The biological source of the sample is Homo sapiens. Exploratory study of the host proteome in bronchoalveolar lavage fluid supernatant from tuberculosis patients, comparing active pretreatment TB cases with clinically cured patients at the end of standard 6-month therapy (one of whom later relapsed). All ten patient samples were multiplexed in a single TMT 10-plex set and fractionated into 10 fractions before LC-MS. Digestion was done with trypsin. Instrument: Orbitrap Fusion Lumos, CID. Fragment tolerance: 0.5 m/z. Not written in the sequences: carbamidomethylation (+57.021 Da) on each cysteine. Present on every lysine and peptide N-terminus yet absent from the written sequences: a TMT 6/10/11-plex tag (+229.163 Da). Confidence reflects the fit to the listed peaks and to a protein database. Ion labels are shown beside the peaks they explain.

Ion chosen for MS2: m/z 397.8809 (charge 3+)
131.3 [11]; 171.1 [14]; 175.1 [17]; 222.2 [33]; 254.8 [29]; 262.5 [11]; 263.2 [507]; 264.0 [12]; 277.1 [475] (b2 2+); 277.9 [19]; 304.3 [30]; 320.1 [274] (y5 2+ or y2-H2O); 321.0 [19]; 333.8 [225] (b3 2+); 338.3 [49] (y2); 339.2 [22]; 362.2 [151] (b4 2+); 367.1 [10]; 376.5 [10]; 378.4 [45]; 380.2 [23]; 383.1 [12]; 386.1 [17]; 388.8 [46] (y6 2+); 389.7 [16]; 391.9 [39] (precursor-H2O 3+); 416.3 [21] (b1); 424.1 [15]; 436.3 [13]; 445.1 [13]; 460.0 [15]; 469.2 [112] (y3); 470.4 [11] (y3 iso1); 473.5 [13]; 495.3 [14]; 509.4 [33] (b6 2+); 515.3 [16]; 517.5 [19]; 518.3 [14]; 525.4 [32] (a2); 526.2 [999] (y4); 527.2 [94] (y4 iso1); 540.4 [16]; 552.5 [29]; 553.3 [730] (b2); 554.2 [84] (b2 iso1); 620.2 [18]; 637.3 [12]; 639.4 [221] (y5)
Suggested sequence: WHLGMYR
How sure: high, 99%
Chemical formula: C53[13C]4H83N14[15N]O11S
Precursor error: -1.1 ppm
Share of listed intensity explained: 77%
Bond coverage: 6 of 6
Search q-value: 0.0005
Taxon: Homo sapiens
Measured neutral mass: 1190.621 Da
Order not fixed by the main ion series: none